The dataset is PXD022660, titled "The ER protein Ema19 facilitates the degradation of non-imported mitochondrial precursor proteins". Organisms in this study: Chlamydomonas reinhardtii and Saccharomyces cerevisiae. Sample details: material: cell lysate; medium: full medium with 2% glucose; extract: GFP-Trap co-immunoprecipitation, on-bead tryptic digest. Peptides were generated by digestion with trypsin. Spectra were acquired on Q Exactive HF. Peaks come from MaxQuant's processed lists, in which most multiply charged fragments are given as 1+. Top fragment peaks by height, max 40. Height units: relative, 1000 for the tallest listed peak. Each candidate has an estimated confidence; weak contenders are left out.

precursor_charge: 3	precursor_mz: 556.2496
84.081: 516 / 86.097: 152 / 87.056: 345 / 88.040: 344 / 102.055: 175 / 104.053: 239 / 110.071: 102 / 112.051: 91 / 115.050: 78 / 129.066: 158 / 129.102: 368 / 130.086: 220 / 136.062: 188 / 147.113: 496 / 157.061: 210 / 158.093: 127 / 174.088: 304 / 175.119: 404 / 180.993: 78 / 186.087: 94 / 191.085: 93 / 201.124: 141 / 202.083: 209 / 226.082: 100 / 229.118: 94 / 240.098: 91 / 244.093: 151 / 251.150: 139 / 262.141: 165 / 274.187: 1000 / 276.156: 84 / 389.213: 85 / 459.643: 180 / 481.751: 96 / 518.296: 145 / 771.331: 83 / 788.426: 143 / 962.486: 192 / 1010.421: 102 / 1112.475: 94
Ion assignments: 147.113 y1 +K, 276.156 y2 +E, 518.296 y4 +NK, 788.426 y7 +GNV, 962.486 y9 +SS, 481.751 y9²⁺, 202.083 b2 +NS, 129.102 y1-H2O, 130.086 y1-NH3, 87.056 a1, 174.088 a2, 84.081 imm. K-NH3, 102.055 imm. E, 104.053 imm. M
Putative peptide: NSMNEESSGNVNKEK
Certainty: 90%
Formula: C64H107N21O29S
Calculated monoisotopic mass: 1665.7264 Da
Share of listed intensity explained: 44%
From protein: Ribosomal RNA-processing protein 12 (RRP12, Q12754)
Position in protein: 700-714
Residues the ladder does not order: N1-S2, M3-E6, G9-V11, N12-K13